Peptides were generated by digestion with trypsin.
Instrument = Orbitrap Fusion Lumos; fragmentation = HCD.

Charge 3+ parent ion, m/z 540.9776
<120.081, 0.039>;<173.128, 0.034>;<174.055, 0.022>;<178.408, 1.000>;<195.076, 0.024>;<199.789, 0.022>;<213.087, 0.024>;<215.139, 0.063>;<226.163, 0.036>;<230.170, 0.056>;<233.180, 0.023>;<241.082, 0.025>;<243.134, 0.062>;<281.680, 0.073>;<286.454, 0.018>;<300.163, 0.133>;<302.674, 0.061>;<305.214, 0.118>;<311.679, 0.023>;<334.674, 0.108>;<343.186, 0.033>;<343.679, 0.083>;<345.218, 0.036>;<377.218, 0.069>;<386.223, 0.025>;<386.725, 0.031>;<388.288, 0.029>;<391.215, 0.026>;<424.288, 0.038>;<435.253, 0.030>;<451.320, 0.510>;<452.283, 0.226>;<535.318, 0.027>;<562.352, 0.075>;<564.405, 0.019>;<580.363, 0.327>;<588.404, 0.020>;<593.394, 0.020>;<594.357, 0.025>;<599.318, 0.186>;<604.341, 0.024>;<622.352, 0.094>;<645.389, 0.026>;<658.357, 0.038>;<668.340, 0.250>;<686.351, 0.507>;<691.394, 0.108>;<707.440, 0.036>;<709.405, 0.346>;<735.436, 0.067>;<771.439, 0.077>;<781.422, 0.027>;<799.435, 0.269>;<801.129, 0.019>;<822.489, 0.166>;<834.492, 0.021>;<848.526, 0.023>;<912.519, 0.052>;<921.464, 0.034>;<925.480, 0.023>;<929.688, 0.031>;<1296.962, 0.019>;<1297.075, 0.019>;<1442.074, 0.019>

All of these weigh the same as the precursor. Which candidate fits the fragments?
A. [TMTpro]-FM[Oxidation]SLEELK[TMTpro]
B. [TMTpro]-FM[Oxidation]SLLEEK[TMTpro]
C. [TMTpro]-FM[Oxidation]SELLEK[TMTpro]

B = [TMTpro]-FM[Oxidation]SLLEEK[TMTpro].

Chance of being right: 99%
Fragment ions:
451.32 → y1
226.16 → y1++
580.36 → y2
709.41 → y3
822.49 → y4
452.28 → b1
599.32 → b2
686.35 → b3
799.44 → b4
912.52 → b5
562.35 → y2-H2O
281.68 → y2-H2O++
691.39 → y3-H2O
535.32 → b2-CH4SO
622.35 → b3-CH4SO
668.34 → b3-H2O
735.44 → b4-CH4SO
781.42 → b4-H2O
848.53 → b5-CH4SO
424.29 → a1
658.36 → a3
771.44 → a4
215.14 → internal LE-CO
243.13 → internal LE
120.08 → imm. F
305.21 → intact tag